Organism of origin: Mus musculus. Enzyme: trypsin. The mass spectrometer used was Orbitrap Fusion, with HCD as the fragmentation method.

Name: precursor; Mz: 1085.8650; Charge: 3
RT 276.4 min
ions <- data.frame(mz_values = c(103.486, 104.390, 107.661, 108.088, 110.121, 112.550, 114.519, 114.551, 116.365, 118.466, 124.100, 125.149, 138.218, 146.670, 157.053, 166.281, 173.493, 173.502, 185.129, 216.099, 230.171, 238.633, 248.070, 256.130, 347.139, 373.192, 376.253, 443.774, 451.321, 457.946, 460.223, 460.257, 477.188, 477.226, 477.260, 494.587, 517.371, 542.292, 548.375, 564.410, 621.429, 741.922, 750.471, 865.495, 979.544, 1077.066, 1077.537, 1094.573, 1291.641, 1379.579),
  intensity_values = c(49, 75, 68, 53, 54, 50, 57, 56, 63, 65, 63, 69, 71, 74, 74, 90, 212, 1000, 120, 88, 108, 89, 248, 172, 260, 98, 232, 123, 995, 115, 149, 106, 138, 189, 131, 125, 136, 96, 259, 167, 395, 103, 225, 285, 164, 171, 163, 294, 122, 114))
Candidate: SC(+57.02)VLFNC(+57.02)AALASQIAAEQNLDNDEGLK(+304.21) [0.90]
PTMs: carbamidomethylation on C2, carbamidomethylation on C7 and a TMTpro tag on K27 | Mass error: -4.3 ppm | Backbone bonds with an ion: 10 of 26 | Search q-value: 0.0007 | Protein's organism: Mus musculus | Precursor neutral mass: 3254.573 Da | Order not shown by the fragments: S1-C2, F5-L20
Annotation: y1 451.32, y3 621.43, y7 1094.57, y5 865.50, b3 347.14, b2 248.07, y4 750.47, y2 564.41, y6 979.54, y7-NH3 1077.54, b4 460.22, internal-C(+57.02)VL 373.19